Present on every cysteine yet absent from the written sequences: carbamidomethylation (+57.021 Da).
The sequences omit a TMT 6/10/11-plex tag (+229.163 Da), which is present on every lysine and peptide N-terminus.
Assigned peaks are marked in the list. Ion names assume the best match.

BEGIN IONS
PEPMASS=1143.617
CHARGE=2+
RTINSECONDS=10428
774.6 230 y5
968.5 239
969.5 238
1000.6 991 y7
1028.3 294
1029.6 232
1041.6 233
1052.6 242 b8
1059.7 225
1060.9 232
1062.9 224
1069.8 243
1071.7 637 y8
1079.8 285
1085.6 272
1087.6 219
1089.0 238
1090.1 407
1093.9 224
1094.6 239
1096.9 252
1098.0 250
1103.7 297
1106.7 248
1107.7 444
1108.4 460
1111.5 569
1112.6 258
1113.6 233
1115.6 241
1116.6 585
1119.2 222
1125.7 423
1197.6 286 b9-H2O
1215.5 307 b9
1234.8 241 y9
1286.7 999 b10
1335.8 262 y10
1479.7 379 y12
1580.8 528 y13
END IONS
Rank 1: EFSITGSTYAPEGEVLK
P(correct): 0.90
Calculated monoisotopic mass: 2285.2197 Da; Cleavages seen: 7 of 16; From protein: Sarcoplasmic/endoplasmic reticulum calcium ATPase 1 (Atp2a1, Q8R429)

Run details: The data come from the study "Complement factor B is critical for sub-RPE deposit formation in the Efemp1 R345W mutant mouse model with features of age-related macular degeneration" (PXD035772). The sample was prepared from Mus musculus. The enzyme used for digestion was trypsin. Instrument and fragmentation method: Orbitrap Fusion Lumos, CID. Fragment masses are of low resolution, good to about 0.5 m/z.